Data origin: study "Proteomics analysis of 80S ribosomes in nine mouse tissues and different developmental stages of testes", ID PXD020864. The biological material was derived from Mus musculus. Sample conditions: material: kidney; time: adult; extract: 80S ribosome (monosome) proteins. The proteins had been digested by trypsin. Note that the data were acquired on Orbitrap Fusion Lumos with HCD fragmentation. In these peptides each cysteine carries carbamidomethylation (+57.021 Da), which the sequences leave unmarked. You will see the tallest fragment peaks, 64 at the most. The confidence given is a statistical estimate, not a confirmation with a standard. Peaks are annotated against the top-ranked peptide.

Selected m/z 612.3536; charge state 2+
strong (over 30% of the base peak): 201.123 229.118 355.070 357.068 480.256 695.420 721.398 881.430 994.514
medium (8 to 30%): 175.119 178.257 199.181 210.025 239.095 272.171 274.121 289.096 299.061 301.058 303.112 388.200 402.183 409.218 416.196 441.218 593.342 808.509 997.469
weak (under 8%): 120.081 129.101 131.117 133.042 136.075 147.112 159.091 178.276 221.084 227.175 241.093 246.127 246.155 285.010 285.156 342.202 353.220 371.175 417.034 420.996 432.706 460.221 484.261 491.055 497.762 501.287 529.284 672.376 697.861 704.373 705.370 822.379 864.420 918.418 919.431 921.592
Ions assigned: y1 +R at 175.119, y2 +P at 272.171, y6 at 695.420, y7 +I at 808.509, y8 +I at 921.592, b3 +MGN at 303.112, b4 +I at 416.196, b5 +I at 529.284, b7-H2O at 721.398, a4 at 388.200, a5 at 501.287, internal GNI at 285.156
Match: MGNIIPLNVPR (prob. 0.90)
Precursor mass error: +5.7 ppm
Bond coverage: 5 of 10
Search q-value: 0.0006
Residues the ladder does not order: M1-N3, P6-V9